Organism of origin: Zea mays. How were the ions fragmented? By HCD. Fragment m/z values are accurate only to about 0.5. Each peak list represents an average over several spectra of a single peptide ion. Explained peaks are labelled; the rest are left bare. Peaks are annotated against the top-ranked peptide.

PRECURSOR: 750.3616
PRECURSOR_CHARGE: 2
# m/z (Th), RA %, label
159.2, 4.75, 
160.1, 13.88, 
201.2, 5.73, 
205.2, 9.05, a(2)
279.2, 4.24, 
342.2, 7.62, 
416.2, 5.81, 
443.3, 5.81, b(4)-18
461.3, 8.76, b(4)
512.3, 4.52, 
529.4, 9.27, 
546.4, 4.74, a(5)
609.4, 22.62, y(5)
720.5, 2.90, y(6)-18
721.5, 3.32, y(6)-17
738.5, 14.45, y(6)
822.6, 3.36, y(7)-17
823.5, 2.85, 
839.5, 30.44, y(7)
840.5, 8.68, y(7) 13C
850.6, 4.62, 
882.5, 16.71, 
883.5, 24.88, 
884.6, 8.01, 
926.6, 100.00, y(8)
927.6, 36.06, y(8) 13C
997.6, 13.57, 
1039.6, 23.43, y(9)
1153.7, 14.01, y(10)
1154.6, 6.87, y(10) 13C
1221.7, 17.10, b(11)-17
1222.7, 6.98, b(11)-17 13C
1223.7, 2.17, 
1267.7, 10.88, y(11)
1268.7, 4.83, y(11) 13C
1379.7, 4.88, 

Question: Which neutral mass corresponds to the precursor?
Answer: The value is 1498.709 Da, the product of (m/z − 1.00728) and 2.

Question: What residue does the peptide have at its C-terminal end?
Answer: Residue: arginine (R).

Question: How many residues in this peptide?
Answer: 13 residues.

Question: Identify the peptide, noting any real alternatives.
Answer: MTNNLSTESIFSR (secure)